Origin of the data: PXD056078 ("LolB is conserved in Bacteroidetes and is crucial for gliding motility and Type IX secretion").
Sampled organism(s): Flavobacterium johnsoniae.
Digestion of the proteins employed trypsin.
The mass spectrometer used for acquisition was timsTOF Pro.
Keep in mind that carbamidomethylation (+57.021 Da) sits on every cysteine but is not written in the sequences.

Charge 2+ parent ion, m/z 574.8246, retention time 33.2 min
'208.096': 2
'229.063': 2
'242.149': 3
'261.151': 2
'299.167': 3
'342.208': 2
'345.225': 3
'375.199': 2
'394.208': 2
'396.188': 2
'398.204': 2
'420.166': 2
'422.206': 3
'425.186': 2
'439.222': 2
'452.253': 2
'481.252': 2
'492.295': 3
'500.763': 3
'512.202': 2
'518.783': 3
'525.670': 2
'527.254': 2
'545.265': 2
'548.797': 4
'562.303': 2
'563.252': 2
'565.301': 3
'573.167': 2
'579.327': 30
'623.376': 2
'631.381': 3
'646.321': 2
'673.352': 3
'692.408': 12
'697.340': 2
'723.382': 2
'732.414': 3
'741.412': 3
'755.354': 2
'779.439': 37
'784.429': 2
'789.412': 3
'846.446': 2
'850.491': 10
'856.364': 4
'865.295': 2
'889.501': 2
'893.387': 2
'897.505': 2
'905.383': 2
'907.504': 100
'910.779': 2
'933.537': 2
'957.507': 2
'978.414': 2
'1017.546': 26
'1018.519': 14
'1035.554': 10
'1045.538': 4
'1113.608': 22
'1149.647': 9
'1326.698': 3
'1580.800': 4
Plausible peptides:
1. LQGASISFVAR (99%)
Modifications: none; Chemical formula: C51H85N15O15; Monoisotopic mass: 1147.6350 Da; Explained intensity: 66%; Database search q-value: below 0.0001; Observed mass: 1147.635 Da
Peak identities:
'208.096': 2 <none>
'229.063': 2 <none>
'242.149': 3 <b2>
'261.151': 2 <none>
'299.167': 3 <b3>
'342.208': 2 <none>
'345.225': 3 <y3>
'375.199': 2 <none>
'394.208': 2 <none>
'396.188': 2 <none>
'398.204': 2 <none>
'420.166': 2 <none>
'422.206': 3 <none>
'425.186': 2 <none>
'439.222': 2 <b5-18>
'452.253': 2 <none>
'481.252': 2 <none>
'492.295': 3 <y4>
'500.763': 3 <none>
'512.202': 2 <none>
'518.783': 3 <none>
'525.670': 2 <none>
'527.254': 2 <none>
'545.265': 2 <none>
'548.797': 4 <none>
'562.303': 2 <y5-17>
'563.252': 2 <none>
'565.301': 3 <none>
'573.167': 2 <none>
'579.327': 30 <y5>
'623.376': 2 <none>
'631.381': 3 <none>
'646.321': 2 <none>
'673.352': 3 <none>
'692.408': 12 <y6>
'697.340': 2 <none>
'723.382': 2 <none>
'732.414': 3 <none>
'741.412': 3 <none>
'755.354': 2 <none>
'779.439': 37 <y7>
'784.429': 2 <none>
'789.412': 3 <none>
'846.446': 2 <none>
'850.491': 10 <y8>
'856.364': 4 <none>
'865.295': 2 <none>
'889.501': 2 <y9-18>
'893.387': 2 <none>
'897.505': 2 <none>
'905.383': 2 <none>
'907.504': 100 <y9>
'910.779': 2 <none>
'933.537': 2 <none>
'957.507': 2 <b10-17>
'978.414': 2 <none>
'1017.546': 26 <y10-18>
'1018.519': 14 <y10-17>
'1035.554': 10 <y10>
'1045.538': 4 <none>
'1113.608': 22 <none>
'1149.647': 9 <none>
'1326.698': 3 <none>
'1580.800': 4 <none>